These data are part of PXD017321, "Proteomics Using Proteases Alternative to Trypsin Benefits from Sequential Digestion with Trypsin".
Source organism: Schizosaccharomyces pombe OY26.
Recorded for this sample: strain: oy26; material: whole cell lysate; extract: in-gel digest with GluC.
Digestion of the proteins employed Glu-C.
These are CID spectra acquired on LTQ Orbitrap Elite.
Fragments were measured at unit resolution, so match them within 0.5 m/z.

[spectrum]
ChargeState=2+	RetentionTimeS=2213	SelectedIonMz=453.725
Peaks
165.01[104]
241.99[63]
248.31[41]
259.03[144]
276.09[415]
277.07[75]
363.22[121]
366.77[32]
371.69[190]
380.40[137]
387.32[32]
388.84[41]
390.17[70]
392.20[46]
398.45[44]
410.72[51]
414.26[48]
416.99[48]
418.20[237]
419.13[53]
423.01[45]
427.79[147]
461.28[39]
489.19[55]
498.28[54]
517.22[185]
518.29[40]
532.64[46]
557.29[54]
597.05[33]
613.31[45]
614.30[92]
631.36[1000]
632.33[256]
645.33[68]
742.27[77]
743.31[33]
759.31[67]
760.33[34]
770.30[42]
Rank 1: FQNVRNE (99%)
Modified residues: none; Theoretical neutral mass: 905.4355 Da; Bond coverage: 4 of 6; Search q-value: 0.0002; From protein: GDT1-like protein C17G8.08c (SPAC17G8.08c, Q10320); Position in protein: 146-152; Precursor neutral mass: 905.435 Da; Stretches of unproven order: F1-Q2, N6-E7
Annotated peaks:
ion	m/z
b2-NH3	259.03
b2	276.09
y6 2+ or b6 2+	380.40
b3	390.17
y3	418.20
y3 isotope	419.13
b4	489.19
y4	517.22
y4 isotope	518.29
y5-H2O	613.31
y5-NH3	614.30
y5	631.36
y5 isotope	632.33
b5	645.33